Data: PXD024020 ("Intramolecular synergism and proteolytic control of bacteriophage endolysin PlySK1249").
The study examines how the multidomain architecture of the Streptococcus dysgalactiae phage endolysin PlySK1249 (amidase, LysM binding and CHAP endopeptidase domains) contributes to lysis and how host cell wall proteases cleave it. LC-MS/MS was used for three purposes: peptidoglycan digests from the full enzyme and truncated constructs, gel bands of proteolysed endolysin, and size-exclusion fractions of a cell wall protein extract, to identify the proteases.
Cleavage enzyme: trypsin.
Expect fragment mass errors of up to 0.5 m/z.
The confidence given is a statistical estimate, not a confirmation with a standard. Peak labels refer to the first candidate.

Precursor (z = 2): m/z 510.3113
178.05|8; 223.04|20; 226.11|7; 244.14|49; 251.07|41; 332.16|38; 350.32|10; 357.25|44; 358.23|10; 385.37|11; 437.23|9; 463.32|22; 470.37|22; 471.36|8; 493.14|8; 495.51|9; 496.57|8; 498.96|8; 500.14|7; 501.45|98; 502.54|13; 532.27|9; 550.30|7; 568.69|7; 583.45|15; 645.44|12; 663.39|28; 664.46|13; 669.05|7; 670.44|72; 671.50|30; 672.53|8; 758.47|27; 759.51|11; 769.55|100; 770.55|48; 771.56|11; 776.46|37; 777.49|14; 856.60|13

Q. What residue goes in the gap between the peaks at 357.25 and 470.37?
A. The interval measures 113.12 and matches leucine or isoleucine (L/I), residue mass 113.08.

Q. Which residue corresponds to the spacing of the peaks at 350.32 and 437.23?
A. The step is 86.91; serine (S) has residue mass 87.03 and matches it.

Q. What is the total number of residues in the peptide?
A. It contains 9 residues.

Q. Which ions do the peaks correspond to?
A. a2 at 223.04; y2-H2O at 226.11; y2 at 244.14; b2 at 251.07; b3-H2O at 332.16; b3 at 350.32; y3 at 357.25; y3 isotope at 358.23; y7²⁺ at 385.37; b4 at 437.23; y4 at 470.37; y4 isotope at 471.36; precursor-H2O²⁺ at 501.45; b5-H2O at 532.27; b5 at 550.30; y5 at 583.45; b6-H2O at 645.44; b6 at 663.39; b6 isotope at 664.46; y6 at 670.44; y6 isotope at 671.50; b7-H2O at 758.47; b7-H2O isotope at 759.51; y7 at 769.55; y7 isotope at 770.55; b7 at 776.46; b7 isotope at 777.49; y8 at 856.60

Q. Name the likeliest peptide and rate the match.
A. {"YSVSLIIPK": 0.99}

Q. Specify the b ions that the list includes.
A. b2, b3, b4, b5, b6 and b7.